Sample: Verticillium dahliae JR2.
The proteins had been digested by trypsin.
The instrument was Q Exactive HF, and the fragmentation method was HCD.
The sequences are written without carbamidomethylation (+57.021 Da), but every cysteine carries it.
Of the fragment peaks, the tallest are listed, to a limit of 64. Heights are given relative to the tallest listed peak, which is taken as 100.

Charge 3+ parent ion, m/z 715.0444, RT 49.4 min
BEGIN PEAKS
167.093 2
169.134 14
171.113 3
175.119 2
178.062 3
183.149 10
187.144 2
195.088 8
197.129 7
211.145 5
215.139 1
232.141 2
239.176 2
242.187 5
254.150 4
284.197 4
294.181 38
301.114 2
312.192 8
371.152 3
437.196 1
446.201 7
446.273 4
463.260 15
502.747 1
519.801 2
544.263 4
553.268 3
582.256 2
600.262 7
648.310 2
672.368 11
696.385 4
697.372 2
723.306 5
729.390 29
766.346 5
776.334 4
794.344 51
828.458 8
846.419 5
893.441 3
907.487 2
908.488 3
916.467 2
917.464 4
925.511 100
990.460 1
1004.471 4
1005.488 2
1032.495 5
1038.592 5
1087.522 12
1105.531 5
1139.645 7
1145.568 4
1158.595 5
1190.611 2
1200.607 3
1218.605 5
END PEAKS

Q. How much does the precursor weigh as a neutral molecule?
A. The neutral mass is 2142.111 Da, from (m/z − 1.00728) × 3.

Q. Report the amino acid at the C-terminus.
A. Arginine, written R.

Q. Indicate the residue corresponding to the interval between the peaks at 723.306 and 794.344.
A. Spacing 71.038 -> alanine (A), residue mass 71.037.

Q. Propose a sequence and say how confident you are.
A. GHPASDTGAPITIPVGPETLGR
Est. probability: 0.99

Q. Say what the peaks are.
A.
m/z 167.093: a2
m/z 169.134: internal PV-CO
m/z 171.113: internal LG
m/z 175.119: y1
m/z 183.149: internal PI-CO
m/z 187.144: internal IT-CO
m/z 195.088: b2
m/z 197.129: internal PV
m/z 211.145: internal PI
m/z 215.139: internal IT
m/z 232.141: y2
m/z 254.150: internal PVG
m/z 294.181: internal PIT-H2O
m/z 312.192: internal PIT
m/z 437.196: b10-H2O^2
m/z 446.201: b10^2
m/z 446.273: y4
m/z 463.260: y9^2
m/z 502.747: b11^2
m/z 519.801: y10^2
m/z 544.263: b12-H2O^2
m/z 553.268: b12^2
m/z 672.368: y6
m/z 723.306: b8
m/z 729.390: y7
m/z 766.346: a9
m/z 776.334: b9-H2O
m/z 794.344: b9
m/z 828.458: y8
m/z 908.488: y9-NH3
m/z 925.511: y9
m/z 1038.592: y10
m/z 1087.522: b12-H2O
m/z 1105.531: b12
m/z 1139.645: y11
m/z 1190.611: a13
m/z 1200.607: b13-H2O
m/z 1218.605: b13

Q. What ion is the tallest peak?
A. It is y9 at m/z 925.511: the last 9 residues (PVGPETLGR), charge 1+.